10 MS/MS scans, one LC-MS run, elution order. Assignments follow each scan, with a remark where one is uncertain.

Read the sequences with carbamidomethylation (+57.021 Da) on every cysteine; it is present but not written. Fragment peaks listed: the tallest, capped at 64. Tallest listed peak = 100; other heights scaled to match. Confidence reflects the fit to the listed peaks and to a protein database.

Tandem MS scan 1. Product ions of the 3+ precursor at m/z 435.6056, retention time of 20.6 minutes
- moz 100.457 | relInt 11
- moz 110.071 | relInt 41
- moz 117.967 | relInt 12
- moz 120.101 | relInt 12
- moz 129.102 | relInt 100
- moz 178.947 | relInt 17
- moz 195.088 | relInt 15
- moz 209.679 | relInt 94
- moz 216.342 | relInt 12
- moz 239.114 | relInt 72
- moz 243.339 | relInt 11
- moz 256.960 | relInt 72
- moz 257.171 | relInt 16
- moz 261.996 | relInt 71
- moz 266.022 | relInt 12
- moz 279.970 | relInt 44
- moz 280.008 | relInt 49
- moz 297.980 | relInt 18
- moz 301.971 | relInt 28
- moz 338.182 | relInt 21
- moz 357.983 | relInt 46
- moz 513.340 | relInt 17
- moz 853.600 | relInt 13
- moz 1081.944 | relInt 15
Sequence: THVKPTKPVLGK - probable, 90%
Mods: none
Elemental formula: C60H105N17O15
Bonds covered: 3 of 11
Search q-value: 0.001
Annotation:
513.340  y5
257.171  y5^2
239.114  b2 +TH
338.182  b3 +V
129.102  y1-H2O
110.071  immonium H

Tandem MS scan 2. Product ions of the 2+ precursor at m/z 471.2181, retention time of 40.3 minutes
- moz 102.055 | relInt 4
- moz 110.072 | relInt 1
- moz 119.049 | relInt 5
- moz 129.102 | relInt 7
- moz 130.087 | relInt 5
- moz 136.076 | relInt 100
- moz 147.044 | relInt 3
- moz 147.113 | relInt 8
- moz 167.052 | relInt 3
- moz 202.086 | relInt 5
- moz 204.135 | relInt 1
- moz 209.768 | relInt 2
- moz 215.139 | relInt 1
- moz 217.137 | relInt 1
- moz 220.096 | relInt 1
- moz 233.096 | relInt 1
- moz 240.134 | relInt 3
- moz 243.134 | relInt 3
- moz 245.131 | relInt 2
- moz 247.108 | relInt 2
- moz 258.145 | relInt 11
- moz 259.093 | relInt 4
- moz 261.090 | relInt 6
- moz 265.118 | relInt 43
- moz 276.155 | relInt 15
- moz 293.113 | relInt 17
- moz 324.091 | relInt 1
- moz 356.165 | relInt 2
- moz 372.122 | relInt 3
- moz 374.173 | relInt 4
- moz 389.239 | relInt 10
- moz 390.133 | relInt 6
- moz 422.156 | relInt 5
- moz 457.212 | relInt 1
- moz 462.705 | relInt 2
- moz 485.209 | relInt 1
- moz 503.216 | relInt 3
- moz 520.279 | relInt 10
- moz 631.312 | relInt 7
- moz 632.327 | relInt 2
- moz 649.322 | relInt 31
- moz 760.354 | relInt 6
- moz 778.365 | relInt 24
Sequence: YEEMIEK - confident, 99%
Mods: none
Elemental formula: C41H64N8O15S
Bonds covered: 6 of 6
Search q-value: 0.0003
Annotation:
147.113  y1 +K
276.155  y2 +E
389.239  y3 +I
520.279  y4 +M
649.322  y5 +E
778.365  y6 +E
293.113  b2 +YE
422.156  b3 +E
129.102  y1-H2O
130.087  y1-NH3
258.145  y2-H2O
631.312  y5-H2O
760.354  y6-H2O
265.118  a2
462.705  p-NH3^2
215.139  internal-IE-CO
217.137  internal-MI-CO
233.096  internal-EM-CO
243.134  internal-IE
245.131  internal-MI
259.093  internal-EE
261.090  internal-EM
356.165  internal-EMI-H2O
372.122  internal-EEM-H2O
374.173  internal-EMI
390.133  internal-EEM
503.216  internal-EEMI
102.055  immonium E
136.076  immonium Y

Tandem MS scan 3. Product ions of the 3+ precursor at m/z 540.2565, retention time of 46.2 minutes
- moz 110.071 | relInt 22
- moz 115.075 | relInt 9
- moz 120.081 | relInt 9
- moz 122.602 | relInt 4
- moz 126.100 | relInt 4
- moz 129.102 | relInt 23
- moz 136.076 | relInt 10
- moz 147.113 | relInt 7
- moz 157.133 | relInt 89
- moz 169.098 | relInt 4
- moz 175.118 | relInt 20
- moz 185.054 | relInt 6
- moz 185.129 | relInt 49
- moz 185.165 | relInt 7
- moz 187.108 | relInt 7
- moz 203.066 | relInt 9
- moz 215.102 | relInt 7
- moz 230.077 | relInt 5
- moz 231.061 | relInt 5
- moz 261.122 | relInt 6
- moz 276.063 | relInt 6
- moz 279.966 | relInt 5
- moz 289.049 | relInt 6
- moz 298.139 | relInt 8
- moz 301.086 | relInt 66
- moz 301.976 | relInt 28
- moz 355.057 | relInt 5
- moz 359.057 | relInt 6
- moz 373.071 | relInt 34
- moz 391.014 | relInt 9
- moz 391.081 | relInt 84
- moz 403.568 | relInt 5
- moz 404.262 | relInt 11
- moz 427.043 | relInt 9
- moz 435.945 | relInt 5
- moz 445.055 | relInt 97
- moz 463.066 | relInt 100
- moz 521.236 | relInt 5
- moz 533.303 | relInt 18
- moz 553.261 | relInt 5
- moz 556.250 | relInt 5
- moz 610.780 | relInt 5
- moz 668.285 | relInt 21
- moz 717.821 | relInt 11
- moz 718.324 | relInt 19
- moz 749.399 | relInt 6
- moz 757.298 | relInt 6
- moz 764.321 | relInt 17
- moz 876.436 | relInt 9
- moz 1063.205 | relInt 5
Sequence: ALVDDNDDDLETKR - confident, 99%
Mods: none
Elemental formula: C65H107N19O29
Bonds covered: 8 of 13
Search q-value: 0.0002
Annotation:
175.118  y1 +R
404.262  y3 +TK
533.303  y4 +E
876.436  y7 +DDL
553.261  y9^2 +ND
610.780  y10^2 +D
668.285  y11^2 +D
717.821  y12^2 +V
185.129  b2 +AL
157.133  a2

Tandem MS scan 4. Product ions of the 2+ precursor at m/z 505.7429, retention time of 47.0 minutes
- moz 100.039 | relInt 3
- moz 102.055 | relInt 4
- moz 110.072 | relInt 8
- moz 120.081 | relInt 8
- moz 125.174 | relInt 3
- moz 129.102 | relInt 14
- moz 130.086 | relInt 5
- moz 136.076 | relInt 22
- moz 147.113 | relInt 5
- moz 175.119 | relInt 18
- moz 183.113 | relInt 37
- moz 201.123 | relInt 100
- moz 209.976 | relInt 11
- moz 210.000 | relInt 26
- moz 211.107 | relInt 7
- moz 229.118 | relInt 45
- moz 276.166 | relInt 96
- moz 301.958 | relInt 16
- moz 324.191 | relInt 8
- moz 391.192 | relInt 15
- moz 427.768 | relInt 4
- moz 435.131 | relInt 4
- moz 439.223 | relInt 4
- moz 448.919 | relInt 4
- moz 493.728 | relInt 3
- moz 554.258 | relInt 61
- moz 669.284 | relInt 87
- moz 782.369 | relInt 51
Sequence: EVLDYDTR - confident, 99%
Mods: none
Elemental formula: C43H67N11O17
Bonds covered: 6 of 7
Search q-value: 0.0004
Annotation:
175.119  y1 +R
276.166  y2 +T
391.192  y3 +D
554.258  y4 +Y
669.284  y5 +D
782.369  y6 +L
229.118  b2 +EV
211.107  b2-H2O
324.191  b3-H2O
439.223  b4-H2O
102.055  a1
201.123  a2
136.076  immonium Y

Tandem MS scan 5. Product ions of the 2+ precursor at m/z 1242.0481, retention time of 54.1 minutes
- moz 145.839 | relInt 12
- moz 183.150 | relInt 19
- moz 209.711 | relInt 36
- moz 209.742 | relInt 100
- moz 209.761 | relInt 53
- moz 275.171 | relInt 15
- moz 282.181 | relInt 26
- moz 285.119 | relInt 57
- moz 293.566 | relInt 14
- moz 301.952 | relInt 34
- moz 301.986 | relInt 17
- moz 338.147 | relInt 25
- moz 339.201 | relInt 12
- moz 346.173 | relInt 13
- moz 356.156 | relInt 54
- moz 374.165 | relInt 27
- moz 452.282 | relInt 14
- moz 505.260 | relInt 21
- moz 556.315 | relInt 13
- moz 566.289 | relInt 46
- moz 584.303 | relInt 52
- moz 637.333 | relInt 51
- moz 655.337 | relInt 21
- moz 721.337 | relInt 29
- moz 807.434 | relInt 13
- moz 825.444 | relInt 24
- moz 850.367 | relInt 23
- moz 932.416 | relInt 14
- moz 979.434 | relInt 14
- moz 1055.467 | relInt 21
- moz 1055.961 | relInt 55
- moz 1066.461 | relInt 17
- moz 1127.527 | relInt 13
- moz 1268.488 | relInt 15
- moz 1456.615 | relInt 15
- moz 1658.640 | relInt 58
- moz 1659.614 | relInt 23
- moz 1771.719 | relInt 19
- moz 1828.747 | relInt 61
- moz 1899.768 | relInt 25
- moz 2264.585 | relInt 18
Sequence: ASGSAPIAGLSDTSSDSEESETEQK - confident, 99%
Mods: none
Elemental formula: C98H159N27O48
Bonds covered: 13 of 24
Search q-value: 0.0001
Annotation:
275.171  y2 +QK
505.260  y4 +TE
721.337  y6 +SE
850.367  y7 +E
979.434  y8 +E
1066.461  y9 +S
1268.488  y11 +SD
1456.615  y13 +TS
1658.640  y15 +SD
1771.719  y16 +L
1828.747  y17 +G
1899.768  y18 +A
1055.467  y20^2 +PI
374.165  b5
584.303  b7 +PI
655.337  b8 +A
825.444  b10 +GL
285.119  b4-H2O
356.156  b5-H2O
566.289  b7-H2O
637.333  b8-H2O
807.434  b10-H2O
346.173  a5
282.181  internal-API
339.201  internal-PIAG
452.282  internal-PIAGL

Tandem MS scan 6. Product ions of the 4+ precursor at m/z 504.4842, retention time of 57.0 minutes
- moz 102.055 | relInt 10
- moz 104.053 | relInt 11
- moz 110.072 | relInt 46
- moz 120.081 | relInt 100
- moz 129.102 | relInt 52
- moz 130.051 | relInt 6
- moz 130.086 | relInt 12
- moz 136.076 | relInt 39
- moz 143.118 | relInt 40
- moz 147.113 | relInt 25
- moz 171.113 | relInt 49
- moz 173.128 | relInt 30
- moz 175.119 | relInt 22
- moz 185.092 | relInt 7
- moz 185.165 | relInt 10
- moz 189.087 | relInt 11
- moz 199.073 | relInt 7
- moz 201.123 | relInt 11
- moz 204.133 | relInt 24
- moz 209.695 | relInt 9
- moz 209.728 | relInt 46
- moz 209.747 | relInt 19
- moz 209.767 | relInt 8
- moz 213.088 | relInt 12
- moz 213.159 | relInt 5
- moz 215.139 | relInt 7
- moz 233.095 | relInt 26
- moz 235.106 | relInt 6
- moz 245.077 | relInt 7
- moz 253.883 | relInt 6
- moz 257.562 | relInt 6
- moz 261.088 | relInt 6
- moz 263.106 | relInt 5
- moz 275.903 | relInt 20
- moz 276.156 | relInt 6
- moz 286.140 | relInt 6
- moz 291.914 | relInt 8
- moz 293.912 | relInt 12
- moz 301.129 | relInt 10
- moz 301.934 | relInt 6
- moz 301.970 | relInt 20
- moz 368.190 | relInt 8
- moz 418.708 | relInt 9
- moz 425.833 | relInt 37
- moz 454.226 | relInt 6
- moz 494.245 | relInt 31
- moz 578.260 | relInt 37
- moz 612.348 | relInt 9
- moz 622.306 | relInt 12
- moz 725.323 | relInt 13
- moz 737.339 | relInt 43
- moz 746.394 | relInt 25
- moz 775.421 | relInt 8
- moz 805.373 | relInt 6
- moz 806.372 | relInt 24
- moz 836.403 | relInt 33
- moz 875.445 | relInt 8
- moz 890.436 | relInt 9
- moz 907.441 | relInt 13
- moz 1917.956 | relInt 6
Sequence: EREYFDTSPDYGHLASK - probable, 90%
Mods: none
Elemental formula: C89H127N23O31
Bonds covered: 7 of 16
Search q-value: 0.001
Annotation:
147.113  y1 +K
612.348  y6
775.421  y7 +Y
890.436  y8 +D
494.245  y9^2 +P
578.260  b4
725.323  b5 +F
129.102  y1-H2O
130.086  y1-NH3
201.123  y4-NH3^2
102.055  a1
286.140  internal-TSP
110.072  immonium H
120.081  immonium F
136.076  immonium Y

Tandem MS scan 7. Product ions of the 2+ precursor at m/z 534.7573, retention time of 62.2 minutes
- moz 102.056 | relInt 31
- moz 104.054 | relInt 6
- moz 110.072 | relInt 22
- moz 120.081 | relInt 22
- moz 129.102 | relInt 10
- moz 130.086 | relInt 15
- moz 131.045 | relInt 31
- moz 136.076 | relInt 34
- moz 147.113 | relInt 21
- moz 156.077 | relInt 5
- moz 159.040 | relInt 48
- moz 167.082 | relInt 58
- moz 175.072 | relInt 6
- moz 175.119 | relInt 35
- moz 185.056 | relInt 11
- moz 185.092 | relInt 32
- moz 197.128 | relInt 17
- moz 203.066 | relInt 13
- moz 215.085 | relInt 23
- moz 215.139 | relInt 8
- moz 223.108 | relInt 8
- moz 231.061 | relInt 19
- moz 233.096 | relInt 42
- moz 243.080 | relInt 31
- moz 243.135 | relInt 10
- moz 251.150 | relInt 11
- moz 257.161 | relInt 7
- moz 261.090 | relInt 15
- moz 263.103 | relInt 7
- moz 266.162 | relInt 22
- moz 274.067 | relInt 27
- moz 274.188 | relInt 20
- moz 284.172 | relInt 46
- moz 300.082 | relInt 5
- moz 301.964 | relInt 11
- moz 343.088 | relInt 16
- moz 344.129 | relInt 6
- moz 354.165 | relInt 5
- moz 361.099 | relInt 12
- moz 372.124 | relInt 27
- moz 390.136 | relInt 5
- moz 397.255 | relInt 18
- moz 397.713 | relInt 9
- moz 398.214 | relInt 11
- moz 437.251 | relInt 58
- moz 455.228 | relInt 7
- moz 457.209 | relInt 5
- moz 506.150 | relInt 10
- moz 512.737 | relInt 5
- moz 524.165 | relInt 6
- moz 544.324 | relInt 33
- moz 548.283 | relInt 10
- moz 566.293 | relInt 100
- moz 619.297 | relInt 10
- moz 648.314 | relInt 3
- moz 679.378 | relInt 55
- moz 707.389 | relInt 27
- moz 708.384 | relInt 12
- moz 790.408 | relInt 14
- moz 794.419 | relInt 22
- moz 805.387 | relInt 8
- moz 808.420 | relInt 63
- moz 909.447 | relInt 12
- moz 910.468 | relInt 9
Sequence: EMEIEYVR - confident, 99%
Mods: none
Elemental formula: C46H73N11O16S
Bonds covered: 6 of 7
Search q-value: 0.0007
Annotation:
175.119  y1 +R
274.188  y2 +V
437.251  y3 +Y
566.293  y4 +E
679.378  y5 +I
808.420  y6 +E
261.090  b2 +EM
390.136  b3 +E
257.161  y2-NH3
548.283  y4-H2O
790.408  y6-H2O
243.080  b2-H2O
372.124  b3-H2O
102.056  a1
233.096  a2
215.139  internal-EI-CO
243.135  internal-EI
104.054  immonium M
136.076  immonium Y

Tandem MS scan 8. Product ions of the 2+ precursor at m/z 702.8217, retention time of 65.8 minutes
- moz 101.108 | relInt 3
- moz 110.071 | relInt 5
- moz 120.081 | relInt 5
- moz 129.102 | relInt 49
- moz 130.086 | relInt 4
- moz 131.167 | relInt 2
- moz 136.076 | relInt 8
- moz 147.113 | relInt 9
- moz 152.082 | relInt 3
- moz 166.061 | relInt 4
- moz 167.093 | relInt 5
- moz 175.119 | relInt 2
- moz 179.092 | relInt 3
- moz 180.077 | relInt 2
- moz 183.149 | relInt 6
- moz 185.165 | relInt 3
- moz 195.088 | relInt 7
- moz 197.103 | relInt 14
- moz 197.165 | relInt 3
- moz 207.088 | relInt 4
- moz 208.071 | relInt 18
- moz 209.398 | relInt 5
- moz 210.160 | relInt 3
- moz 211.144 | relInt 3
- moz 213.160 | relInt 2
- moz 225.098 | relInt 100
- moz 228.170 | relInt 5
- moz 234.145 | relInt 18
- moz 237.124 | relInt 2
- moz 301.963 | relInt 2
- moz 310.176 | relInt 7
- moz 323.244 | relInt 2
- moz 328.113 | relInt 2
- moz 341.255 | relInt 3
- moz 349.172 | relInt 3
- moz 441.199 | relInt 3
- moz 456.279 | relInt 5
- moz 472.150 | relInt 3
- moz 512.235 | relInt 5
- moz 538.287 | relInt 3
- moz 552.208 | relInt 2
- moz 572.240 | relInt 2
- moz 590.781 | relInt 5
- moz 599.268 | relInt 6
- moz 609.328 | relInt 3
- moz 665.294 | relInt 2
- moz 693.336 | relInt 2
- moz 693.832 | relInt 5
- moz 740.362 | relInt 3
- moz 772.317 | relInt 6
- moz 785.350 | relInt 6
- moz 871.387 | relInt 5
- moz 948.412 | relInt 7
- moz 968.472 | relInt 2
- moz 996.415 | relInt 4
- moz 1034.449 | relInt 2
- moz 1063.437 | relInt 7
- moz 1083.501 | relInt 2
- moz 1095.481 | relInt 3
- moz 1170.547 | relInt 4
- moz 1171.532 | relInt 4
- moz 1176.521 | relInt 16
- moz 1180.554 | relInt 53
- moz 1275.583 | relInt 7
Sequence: SHPDDIMAEVYK - probable, 90%
Mods: none
Elemental formula: C61H93N15O21S
Bonds covered: 10 of 11
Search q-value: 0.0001
Annotation:
147.113  y1 +K
310.176  y2 +Y
538.287  y4 +EV
609.328  y5 +A
740.362  y6 +M
968.472  y8 +DI
1083.501  y9 +D
1180.554  y10 +P
590.781  y10^2
225.098  b2 +SH
552.208  b5 +PDD
665.294  b6 +I
996.415  b9 +MAE
1095.481  b10 +V
129.102  y1-H2O
130.086  y1-NH3
207.088  b2-H2O
197.103  a2
328.113  internal-PDD
441.199  internal-PDDI
572.240  internal-PDDIM
101.108  immonium K
110.071  immonium H
136.076  immonium Y
Likely co-fragmented peptide: KVLDYWSYDSK [z=2] - b2 228.170, y2 234.145, b3 341.255, y3 349.172, b4 456.279, y4 512.235, y5 599.268, y6 785.350, y7 948.412, y8 1063.437, b9 1170.547, y9 1176.521, y10 1275.583

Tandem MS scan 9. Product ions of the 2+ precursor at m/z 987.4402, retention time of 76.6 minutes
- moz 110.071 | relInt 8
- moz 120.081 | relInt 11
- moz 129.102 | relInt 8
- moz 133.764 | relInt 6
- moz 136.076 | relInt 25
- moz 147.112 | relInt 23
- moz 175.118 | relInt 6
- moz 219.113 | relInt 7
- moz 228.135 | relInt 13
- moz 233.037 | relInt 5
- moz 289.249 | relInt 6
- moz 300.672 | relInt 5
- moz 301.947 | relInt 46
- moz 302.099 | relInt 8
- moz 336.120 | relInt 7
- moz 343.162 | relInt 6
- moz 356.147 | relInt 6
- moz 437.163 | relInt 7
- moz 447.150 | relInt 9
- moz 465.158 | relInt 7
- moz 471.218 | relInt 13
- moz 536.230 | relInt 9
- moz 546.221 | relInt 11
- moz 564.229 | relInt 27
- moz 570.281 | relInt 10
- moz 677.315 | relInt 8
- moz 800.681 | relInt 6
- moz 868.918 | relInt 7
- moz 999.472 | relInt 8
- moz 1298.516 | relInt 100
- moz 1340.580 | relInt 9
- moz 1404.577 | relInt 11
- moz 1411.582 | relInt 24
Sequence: LNQDVM[Oxidation]EEMEQM[Oxidation]AFVK - possible, 40%; LNQDVM[Oxidation]EEM[Oxidation]EQMAFVK - unlikely, 35%; LNQDVMEEM[Oxidation]EQM[Oxidation]AFVK - unlikely, 15%
Too few site-determining ions to place the modification firmly.
Annotation under the best match:
147.112  y1 +K
999.472  y8
1404.577  y11 +M[Oxidation]EE
228.135  b2 +LN
471.218  b4 +QD
570.281  b5 +V
129.102  y1-H2O
1340.580  y11-CH4SO
120.081  immonium F
Likely co-fragmented peptide: EGDYVIPTFNGECGECK [z=2] - b3 302.099, b4 465.158, b5 564.229, b6 677.315, y11 1298.516, y12 1411.582

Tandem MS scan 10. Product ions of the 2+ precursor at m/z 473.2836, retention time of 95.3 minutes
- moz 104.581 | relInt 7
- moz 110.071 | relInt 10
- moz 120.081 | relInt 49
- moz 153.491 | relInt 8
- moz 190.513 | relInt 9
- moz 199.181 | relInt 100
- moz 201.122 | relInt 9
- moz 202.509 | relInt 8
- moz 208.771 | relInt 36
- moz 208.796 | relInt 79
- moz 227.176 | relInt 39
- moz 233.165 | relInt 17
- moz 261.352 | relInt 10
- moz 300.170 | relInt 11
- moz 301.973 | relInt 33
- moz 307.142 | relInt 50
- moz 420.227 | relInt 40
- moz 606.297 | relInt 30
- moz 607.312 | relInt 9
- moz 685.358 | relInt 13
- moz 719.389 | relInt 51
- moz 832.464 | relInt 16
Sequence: LLLWLCK - confident, 99%
Mods: only the fixed ones
Elemental formula: C46H76N10O9S
Bonds covered: 5 of 6
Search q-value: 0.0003
Annotation:
307.142  y2 +CK
420.227  y3 +L
606.297  y4 +W
719.389  y5 +L
832.464  y6 +L
227.176  b2 +LL
199.181  a2
300.170  internal-LW

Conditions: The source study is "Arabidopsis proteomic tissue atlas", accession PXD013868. Derived from Arabidopsis thaliana. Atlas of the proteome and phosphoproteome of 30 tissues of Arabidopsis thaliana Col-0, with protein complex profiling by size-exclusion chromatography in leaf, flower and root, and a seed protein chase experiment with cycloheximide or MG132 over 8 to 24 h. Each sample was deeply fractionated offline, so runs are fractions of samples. Sample details: strain: Columbia-0; genotype: wild type. Protein digestion was performed with trypsin. MS instrument: Q Exactive HF | fragmentation: HCD.